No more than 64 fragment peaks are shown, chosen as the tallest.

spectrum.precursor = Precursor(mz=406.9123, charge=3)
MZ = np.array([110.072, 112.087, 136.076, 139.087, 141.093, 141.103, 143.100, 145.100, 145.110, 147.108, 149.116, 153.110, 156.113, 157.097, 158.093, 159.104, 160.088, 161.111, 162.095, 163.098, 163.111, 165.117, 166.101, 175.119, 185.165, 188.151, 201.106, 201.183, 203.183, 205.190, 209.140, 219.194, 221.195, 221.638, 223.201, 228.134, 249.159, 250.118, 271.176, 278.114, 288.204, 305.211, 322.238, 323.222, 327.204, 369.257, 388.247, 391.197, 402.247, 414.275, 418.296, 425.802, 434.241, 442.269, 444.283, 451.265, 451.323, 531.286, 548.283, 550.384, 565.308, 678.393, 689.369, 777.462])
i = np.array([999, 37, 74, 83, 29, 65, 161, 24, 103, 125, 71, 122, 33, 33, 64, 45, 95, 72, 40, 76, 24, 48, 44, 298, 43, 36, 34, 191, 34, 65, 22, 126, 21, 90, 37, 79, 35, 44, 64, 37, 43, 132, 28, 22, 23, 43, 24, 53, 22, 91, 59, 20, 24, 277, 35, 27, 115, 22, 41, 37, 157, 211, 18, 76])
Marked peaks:
175.119: y_1
288.204: y_2
451.265: y_3
565.308: y_4
678.393: y_5
777.462: y_6
442.269: b_1
221.638: b_1^2+
271.176: b_2^2+
158.093: y_1-NH3
434.241: y_3-NH3
548.283: y_4-NH3
414.275: a_1
228.134: int(LN)
250.118: int(NY-CO)
278.114: int(NY)
327.204: int(VLN)
391.197: int(LNY)
110.072: imm(H)
112.087: imm(R-NH3)
136.076: imm(Y)
305.211: cleaved tag
Candidate sequences:
1. [+304.2054]-HVLNYLR, firm
Mass error: -3.0 ppm; Cleavages seen: 6 of 6; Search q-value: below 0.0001; Observed mass: 1217.715 Da; Stretches of unproven order: none

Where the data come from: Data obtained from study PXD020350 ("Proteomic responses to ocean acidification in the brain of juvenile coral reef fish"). Source organism: Acanthochromis polyacanthus. Protease for the digest: trypsin. MS used: Q Exactive HF.